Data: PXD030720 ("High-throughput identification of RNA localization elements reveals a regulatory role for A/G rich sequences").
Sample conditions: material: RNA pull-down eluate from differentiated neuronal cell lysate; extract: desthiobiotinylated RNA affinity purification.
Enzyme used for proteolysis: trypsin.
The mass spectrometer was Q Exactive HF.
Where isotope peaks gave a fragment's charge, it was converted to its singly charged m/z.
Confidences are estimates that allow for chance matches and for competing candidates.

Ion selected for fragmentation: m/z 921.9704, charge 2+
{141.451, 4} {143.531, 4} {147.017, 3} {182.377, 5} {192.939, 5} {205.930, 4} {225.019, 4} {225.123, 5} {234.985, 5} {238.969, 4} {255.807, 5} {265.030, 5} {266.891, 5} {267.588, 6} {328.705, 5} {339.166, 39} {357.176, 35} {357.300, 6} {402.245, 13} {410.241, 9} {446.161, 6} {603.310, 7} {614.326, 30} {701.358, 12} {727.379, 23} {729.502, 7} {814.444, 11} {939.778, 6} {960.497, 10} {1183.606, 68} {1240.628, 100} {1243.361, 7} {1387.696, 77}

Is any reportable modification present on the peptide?
No, none to report.

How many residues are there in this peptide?
It has 17 residues.

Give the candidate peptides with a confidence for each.
* ELNVFGPNGTLSPDLNR (prob. 99%)

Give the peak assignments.
225.12 = b2-H2O, 339.17 = b3-H2O, 357.18 = b3, 402.25 = y3, 603.31 = b5, 614.33 = y5, 701.36 = y6, 814.44 = y7, 1183.61 = y11, 1240.63 = y12, 1387.70 = y13